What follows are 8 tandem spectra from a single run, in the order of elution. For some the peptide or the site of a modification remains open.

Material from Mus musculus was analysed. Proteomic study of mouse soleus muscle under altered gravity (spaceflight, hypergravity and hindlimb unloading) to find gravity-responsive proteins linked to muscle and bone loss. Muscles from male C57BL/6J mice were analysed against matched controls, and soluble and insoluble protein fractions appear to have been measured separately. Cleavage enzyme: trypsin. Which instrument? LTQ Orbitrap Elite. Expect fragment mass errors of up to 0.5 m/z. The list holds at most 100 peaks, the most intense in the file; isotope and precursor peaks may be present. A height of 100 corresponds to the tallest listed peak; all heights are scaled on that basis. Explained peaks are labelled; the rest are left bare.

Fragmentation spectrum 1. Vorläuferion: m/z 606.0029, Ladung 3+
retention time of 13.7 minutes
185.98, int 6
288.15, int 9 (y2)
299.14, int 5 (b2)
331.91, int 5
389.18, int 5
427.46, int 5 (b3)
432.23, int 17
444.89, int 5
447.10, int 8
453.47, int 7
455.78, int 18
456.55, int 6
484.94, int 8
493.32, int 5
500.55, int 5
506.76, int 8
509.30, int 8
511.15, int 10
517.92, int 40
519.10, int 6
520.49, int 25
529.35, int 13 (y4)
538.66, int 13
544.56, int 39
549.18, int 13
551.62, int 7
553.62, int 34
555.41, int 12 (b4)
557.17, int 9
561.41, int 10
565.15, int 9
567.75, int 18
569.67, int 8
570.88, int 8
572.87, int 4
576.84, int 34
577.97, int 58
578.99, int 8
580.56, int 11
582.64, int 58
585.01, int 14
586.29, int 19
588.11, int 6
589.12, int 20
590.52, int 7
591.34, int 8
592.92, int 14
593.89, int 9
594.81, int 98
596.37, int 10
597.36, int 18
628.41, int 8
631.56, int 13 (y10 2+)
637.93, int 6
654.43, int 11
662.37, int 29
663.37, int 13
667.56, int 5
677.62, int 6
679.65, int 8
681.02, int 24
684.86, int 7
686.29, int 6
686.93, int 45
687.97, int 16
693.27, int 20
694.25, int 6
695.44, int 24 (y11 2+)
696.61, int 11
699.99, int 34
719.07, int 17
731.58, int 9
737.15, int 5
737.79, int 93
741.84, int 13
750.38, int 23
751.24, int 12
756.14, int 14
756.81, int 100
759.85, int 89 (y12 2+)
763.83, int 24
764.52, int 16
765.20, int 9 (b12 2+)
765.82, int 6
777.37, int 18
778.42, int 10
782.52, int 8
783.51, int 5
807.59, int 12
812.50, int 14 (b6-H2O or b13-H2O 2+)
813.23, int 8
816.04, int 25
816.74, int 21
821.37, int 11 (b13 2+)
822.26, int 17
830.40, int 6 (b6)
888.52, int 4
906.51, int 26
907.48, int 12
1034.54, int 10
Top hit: [Carbamidomethyl]-LQKKDC[Carbamidomethyl]VMNLIQLR [low]

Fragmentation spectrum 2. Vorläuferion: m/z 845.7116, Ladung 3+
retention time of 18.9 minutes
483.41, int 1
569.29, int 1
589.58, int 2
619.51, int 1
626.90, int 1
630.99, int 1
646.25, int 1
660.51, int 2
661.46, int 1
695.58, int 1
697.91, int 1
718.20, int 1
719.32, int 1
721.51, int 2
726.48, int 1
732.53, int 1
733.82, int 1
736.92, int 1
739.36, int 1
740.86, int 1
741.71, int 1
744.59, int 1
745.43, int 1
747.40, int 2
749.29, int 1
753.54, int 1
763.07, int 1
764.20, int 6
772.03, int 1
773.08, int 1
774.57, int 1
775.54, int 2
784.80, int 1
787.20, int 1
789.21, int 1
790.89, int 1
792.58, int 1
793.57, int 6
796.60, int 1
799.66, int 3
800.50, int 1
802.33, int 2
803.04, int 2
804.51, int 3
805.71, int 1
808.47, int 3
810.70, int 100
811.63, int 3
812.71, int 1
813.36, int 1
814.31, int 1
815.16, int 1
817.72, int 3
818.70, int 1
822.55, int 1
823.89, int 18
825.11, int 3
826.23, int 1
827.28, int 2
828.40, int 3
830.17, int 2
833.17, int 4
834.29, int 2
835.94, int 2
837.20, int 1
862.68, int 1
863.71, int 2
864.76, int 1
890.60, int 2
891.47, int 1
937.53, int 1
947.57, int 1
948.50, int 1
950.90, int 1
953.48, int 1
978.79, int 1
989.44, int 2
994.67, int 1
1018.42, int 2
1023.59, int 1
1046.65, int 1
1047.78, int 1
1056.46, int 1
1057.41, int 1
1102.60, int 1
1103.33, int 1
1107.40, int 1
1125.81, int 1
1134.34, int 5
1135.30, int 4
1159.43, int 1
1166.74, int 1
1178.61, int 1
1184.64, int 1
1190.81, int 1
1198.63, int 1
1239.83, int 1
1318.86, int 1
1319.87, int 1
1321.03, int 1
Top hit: no reliable match

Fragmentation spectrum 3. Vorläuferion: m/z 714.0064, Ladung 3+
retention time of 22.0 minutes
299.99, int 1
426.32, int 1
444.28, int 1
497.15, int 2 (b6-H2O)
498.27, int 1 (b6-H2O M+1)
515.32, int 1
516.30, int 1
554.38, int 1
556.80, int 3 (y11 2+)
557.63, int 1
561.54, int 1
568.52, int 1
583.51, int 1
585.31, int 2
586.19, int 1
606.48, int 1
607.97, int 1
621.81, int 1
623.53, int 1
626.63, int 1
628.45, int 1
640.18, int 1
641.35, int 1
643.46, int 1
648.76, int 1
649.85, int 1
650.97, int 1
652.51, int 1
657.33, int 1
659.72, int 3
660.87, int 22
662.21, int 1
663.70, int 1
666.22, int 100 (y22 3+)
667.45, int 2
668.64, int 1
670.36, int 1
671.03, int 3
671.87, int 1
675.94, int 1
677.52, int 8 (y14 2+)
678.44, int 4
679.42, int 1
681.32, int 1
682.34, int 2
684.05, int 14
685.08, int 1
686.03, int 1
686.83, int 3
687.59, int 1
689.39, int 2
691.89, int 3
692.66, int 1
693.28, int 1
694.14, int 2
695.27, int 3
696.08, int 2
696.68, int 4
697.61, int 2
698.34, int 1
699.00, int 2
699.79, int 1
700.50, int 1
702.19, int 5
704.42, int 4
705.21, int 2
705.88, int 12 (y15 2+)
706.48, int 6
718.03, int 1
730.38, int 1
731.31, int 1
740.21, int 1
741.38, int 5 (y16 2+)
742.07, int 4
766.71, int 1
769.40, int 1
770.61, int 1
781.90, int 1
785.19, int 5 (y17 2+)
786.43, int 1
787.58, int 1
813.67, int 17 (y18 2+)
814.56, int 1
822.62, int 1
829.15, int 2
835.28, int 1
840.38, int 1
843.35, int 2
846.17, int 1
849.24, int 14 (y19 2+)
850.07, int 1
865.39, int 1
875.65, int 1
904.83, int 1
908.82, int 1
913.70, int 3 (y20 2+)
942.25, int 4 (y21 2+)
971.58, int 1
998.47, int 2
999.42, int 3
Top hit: GSP[Oxidation]GEAGSAGP[Oxidation]AGPP[Oxidation]GLRGSP[Oxidation]GSR [low]; GSP[Oxidation]GEAGSAGP[Oxidation]AGP[Oxidation]P[Oxidation]GLRGSPGSR [very low]; GSP[Oxidation]GEAGSAGP[Oxidation]AGP[Oxidation]PGLRGSP[Oxidation]GSR [very low]
The doubt is over which residue is modified.

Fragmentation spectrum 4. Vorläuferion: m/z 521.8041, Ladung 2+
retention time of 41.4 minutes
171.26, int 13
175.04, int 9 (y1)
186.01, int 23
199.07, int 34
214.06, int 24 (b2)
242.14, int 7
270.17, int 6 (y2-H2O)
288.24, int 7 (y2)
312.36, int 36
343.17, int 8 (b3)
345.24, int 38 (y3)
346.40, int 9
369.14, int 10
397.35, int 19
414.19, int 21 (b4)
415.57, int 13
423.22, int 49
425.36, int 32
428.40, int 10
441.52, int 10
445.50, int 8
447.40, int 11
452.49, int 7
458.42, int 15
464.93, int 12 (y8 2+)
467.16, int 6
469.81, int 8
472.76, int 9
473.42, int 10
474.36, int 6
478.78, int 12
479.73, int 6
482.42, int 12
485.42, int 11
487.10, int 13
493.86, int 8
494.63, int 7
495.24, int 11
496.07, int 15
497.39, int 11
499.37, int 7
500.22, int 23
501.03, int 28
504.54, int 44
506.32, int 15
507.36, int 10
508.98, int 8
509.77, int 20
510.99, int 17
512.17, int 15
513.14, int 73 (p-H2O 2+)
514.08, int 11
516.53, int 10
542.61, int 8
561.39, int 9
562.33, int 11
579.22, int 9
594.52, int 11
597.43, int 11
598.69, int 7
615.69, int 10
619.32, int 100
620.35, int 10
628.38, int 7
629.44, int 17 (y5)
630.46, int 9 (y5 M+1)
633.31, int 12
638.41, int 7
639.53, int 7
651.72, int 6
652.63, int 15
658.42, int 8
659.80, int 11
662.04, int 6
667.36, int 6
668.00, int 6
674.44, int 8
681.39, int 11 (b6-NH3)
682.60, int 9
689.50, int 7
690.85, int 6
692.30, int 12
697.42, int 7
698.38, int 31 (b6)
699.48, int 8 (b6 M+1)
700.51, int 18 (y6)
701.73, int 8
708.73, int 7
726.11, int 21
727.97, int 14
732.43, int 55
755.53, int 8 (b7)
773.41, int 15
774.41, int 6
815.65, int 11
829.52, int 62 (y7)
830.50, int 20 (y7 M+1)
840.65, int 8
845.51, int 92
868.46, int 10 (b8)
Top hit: NVEAIK[Carbamyl]GLR [high]
Modifications: carbamylation on K6; Elemental formula: C44H79N15O14; Share of listed intensity explained: 24%; Bonds covered: 7 of 8; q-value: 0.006; Protein: Myosin-1 (Myh1, Q5SX40)

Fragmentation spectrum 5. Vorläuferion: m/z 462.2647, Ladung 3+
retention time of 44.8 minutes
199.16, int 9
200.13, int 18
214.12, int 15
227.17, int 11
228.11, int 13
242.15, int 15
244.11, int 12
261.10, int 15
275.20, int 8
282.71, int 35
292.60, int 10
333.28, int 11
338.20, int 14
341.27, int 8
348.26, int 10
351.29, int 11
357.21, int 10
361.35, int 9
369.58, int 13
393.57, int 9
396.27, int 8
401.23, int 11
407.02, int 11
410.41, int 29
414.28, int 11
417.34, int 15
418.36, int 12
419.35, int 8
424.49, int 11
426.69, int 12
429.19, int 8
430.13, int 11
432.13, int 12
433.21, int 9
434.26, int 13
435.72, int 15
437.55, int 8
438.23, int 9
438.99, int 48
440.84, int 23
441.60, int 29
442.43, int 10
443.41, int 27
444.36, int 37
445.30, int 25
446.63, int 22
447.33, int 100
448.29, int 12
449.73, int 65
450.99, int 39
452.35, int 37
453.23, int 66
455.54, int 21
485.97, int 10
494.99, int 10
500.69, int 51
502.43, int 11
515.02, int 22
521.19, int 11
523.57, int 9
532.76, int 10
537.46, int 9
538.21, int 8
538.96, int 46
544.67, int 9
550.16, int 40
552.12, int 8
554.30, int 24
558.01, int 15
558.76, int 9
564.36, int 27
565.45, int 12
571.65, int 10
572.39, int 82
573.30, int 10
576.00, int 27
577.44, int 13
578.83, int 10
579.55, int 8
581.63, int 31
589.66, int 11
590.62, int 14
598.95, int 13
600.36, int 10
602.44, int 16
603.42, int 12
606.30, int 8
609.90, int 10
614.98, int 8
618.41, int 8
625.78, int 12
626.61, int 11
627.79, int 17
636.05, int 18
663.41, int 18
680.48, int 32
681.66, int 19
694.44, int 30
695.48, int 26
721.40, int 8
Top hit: unknown

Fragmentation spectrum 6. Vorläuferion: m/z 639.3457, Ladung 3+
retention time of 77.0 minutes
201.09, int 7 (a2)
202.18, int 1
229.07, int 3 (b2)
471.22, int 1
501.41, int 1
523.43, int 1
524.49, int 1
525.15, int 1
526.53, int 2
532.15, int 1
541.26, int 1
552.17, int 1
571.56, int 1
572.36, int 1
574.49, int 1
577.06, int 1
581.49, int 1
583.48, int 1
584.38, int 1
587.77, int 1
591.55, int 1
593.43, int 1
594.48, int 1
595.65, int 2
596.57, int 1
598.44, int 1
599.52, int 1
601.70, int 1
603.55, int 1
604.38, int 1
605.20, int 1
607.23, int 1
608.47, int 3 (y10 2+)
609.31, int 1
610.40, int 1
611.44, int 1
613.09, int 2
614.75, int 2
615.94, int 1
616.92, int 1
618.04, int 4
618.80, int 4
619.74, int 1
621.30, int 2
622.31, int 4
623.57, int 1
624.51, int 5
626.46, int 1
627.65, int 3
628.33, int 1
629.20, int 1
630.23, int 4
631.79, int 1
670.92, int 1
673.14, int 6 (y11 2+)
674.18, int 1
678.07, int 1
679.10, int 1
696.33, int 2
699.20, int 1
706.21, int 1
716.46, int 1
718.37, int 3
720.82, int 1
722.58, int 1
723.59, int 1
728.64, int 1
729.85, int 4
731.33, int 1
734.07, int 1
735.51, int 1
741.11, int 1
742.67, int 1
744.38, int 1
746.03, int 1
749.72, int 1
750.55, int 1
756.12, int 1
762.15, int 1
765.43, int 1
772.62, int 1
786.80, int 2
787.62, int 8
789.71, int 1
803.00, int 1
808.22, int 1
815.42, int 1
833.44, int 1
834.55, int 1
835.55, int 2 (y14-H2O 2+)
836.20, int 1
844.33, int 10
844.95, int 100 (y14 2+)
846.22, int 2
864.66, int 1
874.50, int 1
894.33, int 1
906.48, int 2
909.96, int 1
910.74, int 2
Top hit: DIDDLELTLAK[Carbamidomethyl]VEKEK [very low]; DIDDLELTLAKVEK[Carbamidomethyl]EK [very low]; DIDDLELTLAKVE[Carbamidomethyl]KEK [very low]; DIDDLELTLAKVEKE[Carbamidomethyl]K [very low]
The doubt is over which residue is modified.

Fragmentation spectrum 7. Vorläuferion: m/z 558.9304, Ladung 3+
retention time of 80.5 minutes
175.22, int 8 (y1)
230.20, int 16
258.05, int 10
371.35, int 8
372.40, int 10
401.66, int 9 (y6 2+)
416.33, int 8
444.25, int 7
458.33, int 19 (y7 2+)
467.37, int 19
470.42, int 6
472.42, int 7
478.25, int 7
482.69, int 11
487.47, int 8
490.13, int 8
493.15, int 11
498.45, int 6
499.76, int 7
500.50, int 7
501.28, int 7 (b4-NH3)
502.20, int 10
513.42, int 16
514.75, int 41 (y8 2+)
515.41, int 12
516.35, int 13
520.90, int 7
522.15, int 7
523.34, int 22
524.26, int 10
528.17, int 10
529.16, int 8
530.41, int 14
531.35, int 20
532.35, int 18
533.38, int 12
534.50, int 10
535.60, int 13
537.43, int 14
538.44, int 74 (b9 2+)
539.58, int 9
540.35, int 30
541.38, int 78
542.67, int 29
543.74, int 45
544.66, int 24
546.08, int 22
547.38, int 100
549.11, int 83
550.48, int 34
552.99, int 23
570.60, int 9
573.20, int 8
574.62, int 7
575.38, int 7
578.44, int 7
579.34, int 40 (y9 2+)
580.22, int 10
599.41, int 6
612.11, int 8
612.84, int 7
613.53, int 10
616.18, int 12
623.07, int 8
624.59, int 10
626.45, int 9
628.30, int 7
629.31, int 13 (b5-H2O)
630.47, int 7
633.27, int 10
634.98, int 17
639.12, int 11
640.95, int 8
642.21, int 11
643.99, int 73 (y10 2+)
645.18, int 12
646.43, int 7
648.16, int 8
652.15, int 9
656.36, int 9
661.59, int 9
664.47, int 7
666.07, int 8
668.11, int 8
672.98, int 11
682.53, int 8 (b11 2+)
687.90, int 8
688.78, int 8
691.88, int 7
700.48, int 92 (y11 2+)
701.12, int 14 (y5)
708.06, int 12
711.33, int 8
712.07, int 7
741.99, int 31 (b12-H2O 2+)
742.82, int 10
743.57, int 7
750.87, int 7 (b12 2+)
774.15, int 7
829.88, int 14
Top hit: QFLEELLTTQC[Carbamidomethyl]DR with a sodium ion in place of a proton (+21.982 Da) (unlocalised) [high]

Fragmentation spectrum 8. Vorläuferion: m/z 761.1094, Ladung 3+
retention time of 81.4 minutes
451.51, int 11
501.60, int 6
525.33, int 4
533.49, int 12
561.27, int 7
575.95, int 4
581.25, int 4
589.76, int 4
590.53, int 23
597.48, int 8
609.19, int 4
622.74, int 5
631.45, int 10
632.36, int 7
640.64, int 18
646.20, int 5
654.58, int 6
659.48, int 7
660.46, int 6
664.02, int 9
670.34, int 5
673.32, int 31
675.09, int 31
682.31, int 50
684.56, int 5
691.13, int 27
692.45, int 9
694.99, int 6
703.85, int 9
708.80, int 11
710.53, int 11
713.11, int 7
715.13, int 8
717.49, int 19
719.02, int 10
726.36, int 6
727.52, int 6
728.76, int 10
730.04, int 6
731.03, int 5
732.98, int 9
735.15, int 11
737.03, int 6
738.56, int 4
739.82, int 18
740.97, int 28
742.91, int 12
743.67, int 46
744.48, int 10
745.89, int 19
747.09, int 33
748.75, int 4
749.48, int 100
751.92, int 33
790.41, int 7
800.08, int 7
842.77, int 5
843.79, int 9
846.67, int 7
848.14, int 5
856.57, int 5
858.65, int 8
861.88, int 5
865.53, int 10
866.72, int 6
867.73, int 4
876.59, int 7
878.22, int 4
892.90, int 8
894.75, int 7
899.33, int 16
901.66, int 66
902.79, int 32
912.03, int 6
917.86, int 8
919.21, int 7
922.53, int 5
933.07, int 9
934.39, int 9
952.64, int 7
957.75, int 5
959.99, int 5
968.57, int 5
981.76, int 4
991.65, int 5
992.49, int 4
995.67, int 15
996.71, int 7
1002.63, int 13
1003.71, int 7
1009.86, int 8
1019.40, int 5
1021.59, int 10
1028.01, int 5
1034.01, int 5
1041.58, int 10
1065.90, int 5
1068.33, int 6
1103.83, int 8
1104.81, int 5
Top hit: none found